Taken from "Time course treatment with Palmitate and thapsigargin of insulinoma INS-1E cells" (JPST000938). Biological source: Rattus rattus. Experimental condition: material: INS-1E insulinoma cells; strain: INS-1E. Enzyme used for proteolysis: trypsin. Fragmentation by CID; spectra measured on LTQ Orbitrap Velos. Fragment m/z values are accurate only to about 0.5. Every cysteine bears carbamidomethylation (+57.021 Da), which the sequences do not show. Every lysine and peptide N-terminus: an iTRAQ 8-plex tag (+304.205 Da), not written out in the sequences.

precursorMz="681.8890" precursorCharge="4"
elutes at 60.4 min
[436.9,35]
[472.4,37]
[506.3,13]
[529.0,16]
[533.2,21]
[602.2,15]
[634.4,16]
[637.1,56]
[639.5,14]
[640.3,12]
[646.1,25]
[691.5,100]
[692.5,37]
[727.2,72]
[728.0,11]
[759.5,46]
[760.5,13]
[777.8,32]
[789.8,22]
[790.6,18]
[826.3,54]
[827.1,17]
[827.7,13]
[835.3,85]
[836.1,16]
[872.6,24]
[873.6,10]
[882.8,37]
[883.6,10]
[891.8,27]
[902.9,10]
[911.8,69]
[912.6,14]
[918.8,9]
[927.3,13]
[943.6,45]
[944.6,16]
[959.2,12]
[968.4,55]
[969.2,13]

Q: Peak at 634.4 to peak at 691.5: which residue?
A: The separation is 57.1, consistent with glycine (G) at residue mass 57.0.

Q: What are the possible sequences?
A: DLPELALDTPRAPQLVGQFIAR
Estimated confidence: 0.99

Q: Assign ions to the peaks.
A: [(506.3, "y4"), (634.4, "y5"), (691.5, "y6"), (727.2, "y13++"), (777.8, "y14++"), (835.3, "y15++"), (891.8, "y16++"), (927.3, "y17++"), (759.5, "b4"), (872.6, "b5"), (943.6, "b6"), (911.8, "b14++"), (968.4, "b15++"), (959.2, "b15-H2O++"), (692.5, "y6 isotope"), (760.5, "b4 isotope"), (873.6, "b5 isotope"), (944.6, "b6 isotope")]

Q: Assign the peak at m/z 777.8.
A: m/z 777.8 is labelled y14++, which refers to the last 14 residues (TPRAPQLVGQFIAR), charge 2+.